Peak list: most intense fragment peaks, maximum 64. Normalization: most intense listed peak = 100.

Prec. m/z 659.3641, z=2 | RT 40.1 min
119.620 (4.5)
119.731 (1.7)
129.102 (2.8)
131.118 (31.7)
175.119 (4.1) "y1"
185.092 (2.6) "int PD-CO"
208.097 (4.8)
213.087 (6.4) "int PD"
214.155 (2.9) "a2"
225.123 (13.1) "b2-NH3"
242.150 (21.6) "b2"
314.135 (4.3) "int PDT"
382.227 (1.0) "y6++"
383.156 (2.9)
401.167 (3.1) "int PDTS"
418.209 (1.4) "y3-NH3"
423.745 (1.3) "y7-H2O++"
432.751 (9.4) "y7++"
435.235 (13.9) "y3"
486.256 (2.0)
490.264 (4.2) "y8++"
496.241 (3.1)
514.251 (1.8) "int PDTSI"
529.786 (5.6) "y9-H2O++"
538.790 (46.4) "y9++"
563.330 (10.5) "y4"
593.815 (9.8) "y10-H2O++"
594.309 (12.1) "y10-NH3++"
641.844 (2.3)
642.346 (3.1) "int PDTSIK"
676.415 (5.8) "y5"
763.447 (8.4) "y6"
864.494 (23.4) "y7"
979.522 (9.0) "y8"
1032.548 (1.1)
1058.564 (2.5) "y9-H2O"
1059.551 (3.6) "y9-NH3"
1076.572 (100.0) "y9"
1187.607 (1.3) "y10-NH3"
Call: IQPDTSIKPYR (high, 99%)
Molecular formula: C59H96N16O18 | Theoretical neutral mass: 1316.7089 Da | Matched intensity: 85% | Protein's organism: Mus musculus | Measured neutral mass: 1316.714 Da | Peptide ends: one end was not made by the enzyme | Residues the ladder does not order: I1-Q2, P9-Y10

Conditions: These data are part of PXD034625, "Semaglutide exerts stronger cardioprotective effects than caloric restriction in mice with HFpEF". This sample is of Mus musculus origin. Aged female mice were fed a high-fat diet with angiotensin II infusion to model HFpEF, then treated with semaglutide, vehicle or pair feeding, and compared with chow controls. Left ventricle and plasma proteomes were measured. Recorded for this sample: material: blood plasma. Digested with trypsin. For these spectra the fragmentation method was HCD.